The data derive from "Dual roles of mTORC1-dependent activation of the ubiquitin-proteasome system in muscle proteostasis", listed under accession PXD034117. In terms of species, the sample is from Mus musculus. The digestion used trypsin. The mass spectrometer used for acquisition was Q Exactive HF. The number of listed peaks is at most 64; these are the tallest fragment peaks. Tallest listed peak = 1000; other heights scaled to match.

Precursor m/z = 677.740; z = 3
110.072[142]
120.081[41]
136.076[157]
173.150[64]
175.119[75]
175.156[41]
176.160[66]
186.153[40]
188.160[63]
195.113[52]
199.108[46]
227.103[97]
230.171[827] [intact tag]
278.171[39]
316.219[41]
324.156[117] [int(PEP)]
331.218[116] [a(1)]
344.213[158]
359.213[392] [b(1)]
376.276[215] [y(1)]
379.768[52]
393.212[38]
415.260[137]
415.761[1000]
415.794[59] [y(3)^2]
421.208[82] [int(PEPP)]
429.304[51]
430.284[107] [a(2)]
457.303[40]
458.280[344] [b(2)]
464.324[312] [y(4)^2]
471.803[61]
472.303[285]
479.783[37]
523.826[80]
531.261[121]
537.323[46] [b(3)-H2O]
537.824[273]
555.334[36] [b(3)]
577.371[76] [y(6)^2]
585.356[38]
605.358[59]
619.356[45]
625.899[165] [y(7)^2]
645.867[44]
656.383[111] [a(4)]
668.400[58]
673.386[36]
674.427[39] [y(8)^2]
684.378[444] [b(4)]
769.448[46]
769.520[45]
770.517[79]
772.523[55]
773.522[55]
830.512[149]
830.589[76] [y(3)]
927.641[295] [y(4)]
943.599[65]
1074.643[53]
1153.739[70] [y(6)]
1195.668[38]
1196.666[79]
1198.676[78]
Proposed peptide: [+229.1629]-EVPEPPPEPPK[+229.1629]K[+229.1629]
ID confidence: 0.90
Mods: a TMT 6/10/11-plex tag on the N-terminus, a TMT 6/10/11-plex tag on K11 and a TMT 6/10/11-plex tag on K12; Cleavages seen: 9 of 11; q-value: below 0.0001; Protein match: Ryanodine receptor 1 (Ryr1, E9PZQ0); Residues whose order the peaks leave open: P7-E8, P10-K11